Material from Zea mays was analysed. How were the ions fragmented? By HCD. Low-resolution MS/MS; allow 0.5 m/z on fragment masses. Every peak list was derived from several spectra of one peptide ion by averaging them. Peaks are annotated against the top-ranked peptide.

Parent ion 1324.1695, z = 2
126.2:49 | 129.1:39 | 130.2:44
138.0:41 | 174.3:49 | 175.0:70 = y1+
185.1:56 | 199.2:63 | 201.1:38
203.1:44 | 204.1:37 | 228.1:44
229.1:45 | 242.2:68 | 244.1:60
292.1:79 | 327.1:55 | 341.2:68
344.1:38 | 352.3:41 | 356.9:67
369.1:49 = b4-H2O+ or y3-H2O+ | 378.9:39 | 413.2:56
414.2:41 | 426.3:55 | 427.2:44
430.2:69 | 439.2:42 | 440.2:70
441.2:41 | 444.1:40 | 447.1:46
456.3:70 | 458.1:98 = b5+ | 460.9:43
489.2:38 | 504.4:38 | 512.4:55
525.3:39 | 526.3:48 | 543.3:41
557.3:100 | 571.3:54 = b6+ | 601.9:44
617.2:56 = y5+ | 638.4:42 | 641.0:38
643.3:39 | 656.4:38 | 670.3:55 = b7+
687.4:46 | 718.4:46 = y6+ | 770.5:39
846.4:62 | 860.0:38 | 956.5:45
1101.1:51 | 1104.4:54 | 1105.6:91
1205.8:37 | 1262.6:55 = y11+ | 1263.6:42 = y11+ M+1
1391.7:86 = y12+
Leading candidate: ITDGALVVVDC(cam)IEGVC(cam)VQ(deam)TETVLR, probable, 90%
Molecular formula: C112H191N29O40S2 | Calculated mass: 2646.3245 Da | Share of listed intensity explained: 18% | Bond coverage: 8 of 23 | Order not shown by the fragments: I1-A5, V8-I12, G14-Q18, E20-L23